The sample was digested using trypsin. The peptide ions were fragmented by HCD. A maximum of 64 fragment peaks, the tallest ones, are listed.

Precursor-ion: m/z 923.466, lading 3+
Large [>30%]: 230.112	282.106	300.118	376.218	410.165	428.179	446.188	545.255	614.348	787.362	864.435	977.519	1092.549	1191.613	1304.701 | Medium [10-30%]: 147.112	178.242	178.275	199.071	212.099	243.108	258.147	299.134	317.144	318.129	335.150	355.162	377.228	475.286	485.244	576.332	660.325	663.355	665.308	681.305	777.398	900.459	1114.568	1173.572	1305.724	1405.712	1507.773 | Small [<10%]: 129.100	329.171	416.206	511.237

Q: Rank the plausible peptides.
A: [+42.0106]-SSTQVGNALSSSTTTLVDLSNSTVTQK, firm

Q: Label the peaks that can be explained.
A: [(147.112, "y1"), (199.071, "b2-H2O"), (230.112, "TQ internal"), (243.108, "GNA internal"), (258.147, "y2-NH3"), (299.134, "STQ-H2O internal"), (300.118, "b3-H2O"), (317.144, "STQ internal"), (318.129, "b3"), (376.218, "y3"), (428.179, "b4-H2O"), (446.188, "b4"), (475.286, "y4"), (545.255, "b5"), (576.332, "y5"), (663.355, "y6"), (777.398, "y7"), (787.362, "b8"), (864.435, "y8"), (977.519, "y9"), (1092.549, "y10"), (1191.613, "y11"), (1304.701, "y12")]

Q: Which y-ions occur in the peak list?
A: y1, y3, y4, y5, y6, y7, y8, y9, y10, y11 and y12.

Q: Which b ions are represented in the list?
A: b3, b4, b5 and b8.

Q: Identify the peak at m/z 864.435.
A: At m/z 864.435: y8, corresponding to the last 8 residues (SNSTVTQK), charge 1+.